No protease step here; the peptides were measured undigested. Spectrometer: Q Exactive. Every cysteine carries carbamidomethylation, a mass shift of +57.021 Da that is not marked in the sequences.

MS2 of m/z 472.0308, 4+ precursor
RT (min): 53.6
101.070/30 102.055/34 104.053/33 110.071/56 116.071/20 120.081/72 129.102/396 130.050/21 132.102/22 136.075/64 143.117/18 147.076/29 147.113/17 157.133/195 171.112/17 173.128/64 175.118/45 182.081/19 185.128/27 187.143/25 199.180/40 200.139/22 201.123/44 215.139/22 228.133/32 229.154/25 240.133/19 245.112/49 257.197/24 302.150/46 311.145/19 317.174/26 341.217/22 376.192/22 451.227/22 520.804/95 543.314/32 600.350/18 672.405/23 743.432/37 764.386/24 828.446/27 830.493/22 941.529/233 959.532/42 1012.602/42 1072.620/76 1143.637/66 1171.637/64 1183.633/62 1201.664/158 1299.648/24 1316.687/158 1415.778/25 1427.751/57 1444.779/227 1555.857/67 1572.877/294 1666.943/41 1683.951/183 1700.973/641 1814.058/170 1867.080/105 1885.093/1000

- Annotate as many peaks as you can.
  175.118 = y1 +R, 376.192 = y3 +SN, 830.493 = y7, 959.532 = y8 +E, 1072.620 = y9 +L, 1201.664 = y10 +E, 1316.687 = y11 +D, 1444.779 = y12 +K, 1572.877 = y13 +K, 1700.973 = y14 +K, 1814.058 = y15 +I, 185.128 = b2 +AI, 941.529 = y8-H2O, 1427.751 = y12-NH3, 1555.857 = y13-NH3, 1683.951 = y14-NH3, 157.133 = a2, 1885.093 = precursor, 143.117 = VA-CO internal, 171.112 = VA internal, 200.139 = AK internal, 257.197 = KK internal, 102.055 = imm(E)

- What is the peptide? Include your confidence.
  AIKKKDELERVAKSNR
Confidence: very high

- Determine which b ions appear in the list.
  b2.

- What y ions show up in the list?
  y1, y3, y7, y8, y9, y10, y11, y12, y13, y14 and y15.

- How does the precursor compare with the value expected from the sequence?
  The theoretical m/z is 472.0299, which gives an error of +1.9 ppm.